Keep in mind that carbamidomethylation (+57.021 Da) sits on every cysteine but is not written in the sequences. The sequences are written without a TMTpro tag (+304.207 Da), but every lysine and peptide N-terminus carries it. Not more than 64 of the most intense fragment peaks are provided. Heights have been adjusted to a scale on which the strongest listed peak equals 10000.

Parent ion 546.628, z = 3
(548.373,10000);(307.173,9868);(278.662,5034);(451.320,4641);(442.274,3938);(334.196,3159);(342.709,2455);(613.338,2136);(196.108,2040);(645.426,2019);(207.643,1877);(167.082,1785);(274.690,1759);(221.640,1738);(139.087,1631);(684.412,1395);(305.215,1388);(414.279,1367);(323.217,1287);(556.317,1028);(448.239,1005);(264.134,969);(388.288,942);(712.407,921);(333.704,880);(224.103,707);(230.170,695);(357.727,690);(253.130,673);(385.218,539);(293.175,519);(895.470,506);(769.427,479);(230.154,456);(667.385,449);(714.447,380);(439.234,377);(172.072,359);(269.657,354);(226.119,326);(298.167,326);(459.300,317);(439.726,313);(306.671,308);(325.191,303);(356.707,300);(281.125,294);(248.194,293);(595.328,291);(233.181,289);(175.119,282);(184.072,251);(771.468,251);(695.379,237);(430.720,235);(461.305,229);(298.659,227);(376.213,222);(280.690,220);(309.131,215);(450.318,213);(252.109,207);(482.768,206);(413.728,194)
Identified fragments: 172.072 [int NG]; 221.640 [b(1) 2+]; 269.657 [b(2)-H2O 2+]; 274.690 [y(2) 2+]; 278.662 [b(2) 2+]; 298.167 [b(3)-H2O 2+]; 298.659 [b(3)-NH3 2+]; 305.215 [cleaved tag]; 307.173 [b(3) 2+]; 323.217 [y(3) 2+]; 356.707 [b(4) 2+]; 357.727 [y(4)-H3PO4 2+]; 376.213 [b(5)-H2O 2+]; 385.218 [b(5) 2+]; 413.728 [b(6) 2+]; 414.279 [a(1)]; 442.274 [b(1)]; 448.239 [b(7)-H3PO4 2+]; 451.320 [y(1)]; 548.373 [y(2)]; 556.317 [b(2)]; 595.328 [b(3)-H2O]; 613.338 [b(3)]; 645.426 [y(3)]; 684.412 [a(4)]; 695.379 [b(4)-NH3]; 712.407 [b(4)]; 714.447 [y(4)-H3PO4]; 769.427 [b(5)]; 771.468 [y(5)-H3PO4]; 895.470 [b(7)-H3PO4]
Top candidate: HNGVGGS(+79.97)PPK
Probability correct: 99%
PTMs: phosphorylation on S7
Molecular formula: C56[13C]14H115N16[15N]4O22P
Calculated mass: 1636.8584 Da
Share of listed intensity explained: 69%
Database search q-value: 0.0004
Protein: Paired amphipathic helix protein Sin3a (Sin3a, Q60520)
Location: 855-864
Order taken from the database: none

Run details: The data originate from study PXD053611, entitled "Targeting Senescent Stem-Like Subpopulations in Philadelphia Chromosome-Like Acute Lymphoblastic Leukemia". Derived from Mus musculus. Sample conditions: run type: fraction series; material: leukemia cells from xenograft; health: CRLF2-rearranged Ph-like B-cell acute lymphoblastic leukemia; treatment: ruxolitinib in vivo; extract: TiO2 phosphopeptide enrichment; mixed channels: ruxolitinib 0, 3, 7, 28, 56 days in two xenograft models; fraction: 12. Peptides were generated by digestion with trypsin. Instrument used: Q Exactive HF. Fragmentation used: HCD.